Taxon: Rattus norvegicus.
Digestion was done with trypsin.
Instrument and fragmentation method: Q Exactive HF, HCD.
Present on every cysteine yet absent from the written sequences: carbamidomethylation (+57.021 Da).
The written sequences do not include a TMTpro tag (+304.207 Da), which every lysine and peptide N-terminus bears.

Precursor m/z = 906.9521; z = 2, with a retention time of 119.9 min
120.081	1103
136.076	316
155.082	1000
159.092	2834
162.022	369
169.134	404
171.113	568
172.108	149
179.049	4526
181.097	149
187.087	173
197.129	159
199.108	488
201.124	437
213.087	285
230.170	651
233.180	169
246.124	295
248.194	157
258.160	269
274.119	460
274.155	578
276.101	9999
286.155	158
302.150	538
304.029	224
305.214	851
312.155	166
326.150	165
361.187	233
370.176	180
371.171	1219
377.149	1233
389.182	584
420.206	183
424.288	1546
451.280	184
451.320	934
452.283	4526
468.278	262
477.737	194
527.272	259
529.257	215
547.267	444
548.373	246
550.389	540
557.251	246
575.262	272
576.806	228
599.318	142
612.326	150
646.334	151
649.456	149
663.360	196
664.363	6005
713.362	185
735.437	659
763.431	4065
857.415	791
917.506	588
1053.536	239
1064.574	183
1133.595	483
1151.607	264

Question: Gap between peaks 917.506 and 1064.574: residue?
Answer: Gap 147.068: phenylalanine (F), residue mass 147.068.

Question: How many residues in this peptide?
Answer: Number of residues: 13.

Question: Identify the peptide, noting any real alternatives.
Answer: FPDVPGFSWVTPC
Confidence: 0.99

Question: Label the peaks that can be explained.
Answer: 120.081: imm(F); 155.082: internal PG; 159.092: imm(W); 169.134: internal VP-CO; 171.113: internal TP-CO; 179.049: y1+; 181.097: internal TP-H2O; 197.129: internal VP; 199.108: internal TP; 201.124: internal VT; 213.087: internal PD; 246.124: internal SW-CO; 258.160: internal WV-CO; 274.119: internal SW; 276.101: y2+; 286.155: internal WV; 302.150: internal PGF; 305.214: tag ion; 312.155: internal PDV; 377.149: y3+; 389.182: internal PGFS; 424.288: a1+; 452.283: b1+; 575.262: internal PGFSW; 664.363: b3+; 735.437: a4+; 763.431: b4+; 917.506: b6+; 1064.574: b7+; 1133.595: b8-H2O+; 1151.607: b8+

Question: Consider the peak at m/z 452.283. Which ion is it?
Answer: Ion: b1+. m/z: 452.283. Corresponds to the first residue (F), charge 1+.

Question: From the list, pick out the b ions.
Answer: b1, b3, b4, b6, b7 and b8.

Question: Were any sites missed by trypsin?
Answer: Zero.

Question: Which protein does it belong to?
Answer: Arginase-1 (Arg1, P07824), residues 156 to 168.